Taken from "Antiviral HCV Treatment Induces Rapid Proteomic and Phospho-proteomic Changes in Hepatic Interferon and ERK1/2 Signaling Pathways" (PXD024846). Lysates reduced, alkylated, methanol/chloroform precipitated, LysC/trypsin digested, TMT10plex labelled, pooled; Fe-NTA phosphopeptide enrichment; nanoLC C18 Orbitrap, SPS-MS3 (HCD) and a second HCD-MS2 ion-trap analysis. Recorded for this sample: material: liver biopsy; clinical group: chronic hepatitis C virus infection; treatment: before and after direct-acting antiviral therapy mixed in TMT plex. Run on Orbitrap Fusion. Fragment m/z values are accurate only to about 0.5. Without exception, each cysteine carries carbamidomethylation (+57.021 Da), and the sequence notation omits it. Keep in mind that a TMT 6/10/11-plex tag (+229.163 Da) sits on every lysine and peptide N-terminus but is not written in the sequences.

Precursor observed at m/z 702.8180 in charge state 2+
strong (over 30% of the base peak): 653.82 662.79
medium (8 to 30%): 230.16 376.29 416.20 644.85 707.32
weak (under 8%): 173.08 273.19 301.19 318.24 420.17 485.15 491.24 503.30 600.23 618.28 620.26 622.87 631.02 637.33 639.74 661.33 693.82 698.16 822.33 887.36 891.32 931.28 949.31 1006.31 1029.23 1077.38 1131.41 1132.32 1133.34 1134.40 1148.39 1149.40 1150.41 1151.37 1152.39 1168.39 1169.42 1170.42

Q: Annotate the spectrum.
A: 376.29 is y1 | 491.24 is y2 | 707.32 is y4 | 822.33 is y5 | 301.19 is b1 | 416.20 is b2 | 698.16 is b4 | 1029.23 is b7 | 891.32 is y6-H3PO4 | 1006.31 is y7-H3PO4 | 485.15 is b3-H3PO4 | 600.23 is b4-H3PO4 | 931.28 is b7-H3PO4 | 273.19 is a1 | 653.82 is parent-H3PO4 2+ | 693.82 is parent-H2O 2+

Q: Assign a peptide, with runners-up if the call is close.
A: ADS[Phospho]DSEDK
Reliability: 95%
Competing matches: ADSDS[Phospho]EDK, 5%